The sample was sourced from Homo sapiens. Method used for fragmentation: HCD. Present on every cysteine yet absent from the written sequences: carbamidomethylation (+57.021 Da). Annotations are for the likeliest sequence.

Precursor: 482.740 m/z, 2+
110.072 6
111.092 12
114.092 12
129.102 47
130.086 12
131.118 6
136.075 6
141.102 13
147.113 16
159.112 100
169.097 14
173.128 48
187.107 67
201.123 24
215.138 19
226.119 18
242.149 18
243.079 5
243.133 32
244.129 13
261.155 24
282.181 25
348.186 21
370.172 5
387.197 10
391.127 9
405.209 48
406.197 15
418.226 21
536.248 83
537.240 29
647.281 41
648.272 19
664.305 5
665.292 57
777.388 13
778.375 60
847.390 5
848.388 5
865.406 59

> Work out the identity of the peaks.
y1 at 147.113; y2 at 261.155; y3 at 348.186; y4 at 405.209; y5 at 536.248; y6 at 665.292; y7 at 778.375; y8 at 865.406; b2 at 187.107; y1-H2O at 129.102; y1-NH3 at 130.086; y2-NH3 at 244.129; y4-H2O at 387.197; y6-H2O at 647.281; y8-H2O at 847.390; b2-H2O at 169.097; b3-H2O at 282.181; a2 at 159.112; internal SL-CO at 173.128; internal SL at 201.123; internal LQ[Deamidated]-CO at 215.138; internal LQ[Deamidated] at 243.133; y8-H2O iso1 at 848.388

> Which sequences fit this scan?
#1 VSLQ[Deamidated]MGSNK 99%

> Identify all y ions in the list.
y1, y2, y3, y4, y5, y6, y7 and y8.

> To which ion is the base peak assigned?
The ion a2 accounts for m/z 159.112: the first 2 residues (VS), charge 1+, minus CO.

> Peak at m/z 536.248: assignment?
m/z 536.248 = y5; the last 5 residues (MGSNK), charge 1+.